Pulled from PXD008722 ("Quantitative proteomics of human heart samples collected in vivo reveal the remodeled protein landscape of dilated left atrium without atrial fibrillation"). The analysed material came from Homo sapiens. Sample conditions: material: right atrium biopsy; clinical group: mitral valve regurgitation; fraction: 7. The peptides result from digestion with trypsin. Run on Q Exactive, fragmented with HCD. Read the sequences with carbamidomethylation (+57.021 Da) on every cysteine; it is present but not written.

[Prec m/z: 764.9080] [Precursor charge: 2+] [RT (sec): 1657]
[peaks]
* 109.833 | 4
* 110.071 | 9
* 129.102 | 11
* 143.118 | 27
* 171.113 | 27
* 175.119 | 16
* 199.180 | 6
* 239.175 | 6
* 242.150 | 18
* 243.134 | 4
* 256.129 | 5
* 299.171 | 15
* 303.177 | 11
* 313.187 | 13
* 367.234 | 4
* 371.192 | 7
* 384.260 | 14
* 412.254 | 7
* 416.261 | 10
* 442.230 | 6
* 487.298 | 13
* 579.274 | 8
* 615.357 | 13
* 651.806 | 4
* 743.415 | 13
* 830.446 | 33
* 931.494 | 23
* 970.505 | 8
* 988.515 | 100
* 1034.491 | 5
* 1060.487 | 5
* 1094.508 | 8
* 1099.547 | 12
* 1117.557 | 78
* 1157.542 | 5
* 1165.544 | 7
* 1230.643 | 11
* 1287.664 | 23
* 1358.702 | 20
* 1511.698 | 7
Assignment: AVAGLEGTSQQALQR
Conf.: 0.99
Formula: C63H109N21O23; Cleavages seen: 13 of 14; Measured neutral mass: 1527.801 Da; Order not shown by the fragments: A1-V2
Annotation: 143.118 (a2), 171.113 (b2), 175.119 (y1), 242.150 (b3), 243.134 (int(LE)), 299.171 (b4), 303.177 (y2), 313.187 (int(QAL)), 371.192 (int(AGLE)), 384.260 (a5), 412.254 (b5), 416.261 (y3), 487.298 (y4), 615.357 (y5), 743.415 (y6), 830.446 (y7), 931.494 (y8), 970.505 (y9-H2O), 988.515 (y9), 1099.547 (y10-H2O), 1117.557 (y10), 1230.643 (y11), 1287.664 (y12), 1358.702 (y13)